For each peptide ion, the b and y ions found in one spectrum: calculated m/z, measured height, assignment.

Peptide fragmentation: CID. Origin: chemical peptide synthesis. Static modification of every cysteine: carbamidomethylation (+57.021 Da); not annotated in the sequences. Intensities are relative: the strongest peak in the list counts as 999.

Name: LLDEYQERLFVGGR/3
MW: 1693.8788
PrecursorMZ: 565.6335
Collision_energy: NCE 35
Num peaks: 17
227.18 80 b2
289.16 30 y3
342.20 20 b3
388.23 50 y4
402.75 20 y7++
467.27 30 y8++
524.26 40 b8++
531.30 40 y9++
535.30 50 y5
580.80 20 b9++
612.83 60 y10++
648.38 30 y6
654.34 50 b10++
677.35 70 y11++
703.87 20 b11++
734.86 999 y12++
791.40 110 y13++

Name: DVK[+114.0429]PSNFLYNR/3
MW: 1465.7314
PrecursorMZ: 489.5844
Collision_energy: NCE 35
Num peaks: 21
175.12 10 y1
215.10 110 b2
226.62 20 y3++
283.16 50 y4++
289.16 50 y2
356.69 80 y5++
378.19 30 b6++
451.72 200 b7++
452.23 779 y3
457.24 310 b3
505.76 490 y8++
508.26 300 b8++
565.31 250 y4
589.80 40 b9++
626.83 999 y9++
641.33 20 b5
646.82 10 b10++
676.36 80 y10++
712.38 40 y5
755.37 30 b6
902.44 40 b7

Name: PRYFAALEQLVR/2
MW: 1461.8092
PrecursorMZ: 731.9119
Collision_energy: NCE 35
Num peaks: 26
254.16 180 b2
274.19 30 y2
353.69 30 b6++
387.27 40 y3
410.23 30 b7++
417.22 30 b3
474.75 80 b8++
515.33 589 y4
538.78 220 b9++
564.29 60 b4
595.32 70 b10++
635.33 100 b5
644.37 150 y5
644.86 40 b11++
683.39 190 y11++
706.37 200 b6
757.46 220 y6
819.45 240 b7
828.49 380 y7
899.53 400 y8
948.49 729 b8
1046.60 450 y9
1076.55 250 b9
1189.64 230 b10
1209.66 999 y10
1288.70 400 b11

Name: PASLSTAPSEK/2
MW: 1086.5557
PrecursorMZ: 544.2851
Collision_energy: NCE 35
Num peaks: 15
169.10 140 b2
256.13 200 b3
363.19 30 y3
369.21 170 b4
456.25 100 b5
460.24 450 y4
531.28 210 y5
557.29 20 b6
628.33 100 b7
632.33 420 y6
719.36 999 y7
832.44 230 y8
919.47 959 y9
941.46 50 b10
990.51 180 y10

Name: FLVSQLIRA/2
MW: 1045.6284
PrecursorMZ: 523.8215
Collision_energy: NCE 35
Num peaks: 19
246.16 330 y2
261.16 500 b2
300.70 20 y5++
344.21 10 y6++
359.24 250 y3
360.23 230 b3
393.75 150 y7++
447.26 70 b4
450.29 220 y8++
472.32 230 y4
479.30 999 b8++
575.32 60 b5
600.38 90 y5
687.41 609 y6
688.40 370 b6
786.48 849 y7
801.49 270 b7
899.57 20 y8
957.59 20 b8

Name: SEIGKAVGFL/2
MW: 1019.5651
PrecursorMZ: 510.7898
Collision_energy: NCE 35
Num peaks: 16
217.08 549 b2
279.17 60 y2
330.17 170 b3
336.19 170 y3
387.19 30 b4
402.75 280 y8++
435.26 60 y4
445.24 150 b9++
515.28 40 b5
586.32 70 b6
634.39 60 y6
685.39 480 b7
691.41 739 y7
742.41 100 b8
804.50 999 y8
889.48 310 b9